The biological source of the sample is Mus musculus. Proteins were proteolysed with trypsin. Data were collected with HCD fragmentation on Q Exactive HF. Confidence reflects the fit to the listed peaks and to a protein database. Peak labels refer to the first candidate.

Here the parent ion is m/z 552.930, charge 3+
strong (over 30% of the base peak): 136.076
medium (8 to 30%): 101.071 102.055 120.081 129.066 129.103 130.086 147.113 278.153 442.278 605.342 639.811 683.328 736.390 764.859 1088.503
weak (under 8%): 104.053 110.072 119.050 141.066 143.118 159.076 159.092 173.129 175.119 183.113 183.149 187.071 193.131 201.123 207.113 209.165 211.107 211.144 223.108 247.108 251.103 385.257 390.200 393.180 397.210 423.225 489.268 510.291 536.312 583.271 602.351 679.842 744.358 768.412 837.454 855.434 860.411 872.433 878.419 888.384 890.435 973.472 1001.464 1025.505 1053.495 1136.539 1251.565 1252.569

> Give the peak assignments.
147.113 is y1, 278.153 is y2, 393.180 is y3, 583.271 is y9++, 639.811 is y10++, 683.328 is y11++, 764.859 is y12++, 129.066 is b2, 129.103 is y1-H2O, 130.086 is y1-NH3, 101.071 is a2, 173.129 is SL-CO internal, 183.113 is SL-H2O internal, 201.123 is SL internal, 223.108 is YS-CO internal, 251.103 is YS internal, 104.053 is imm. M, 136.076 is imm. Y, 159.092 is imm. W

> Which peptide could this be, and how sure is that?
GAYSLSIRDWDDMK
Estimated probability: 0.99

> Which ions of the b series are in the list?
b2.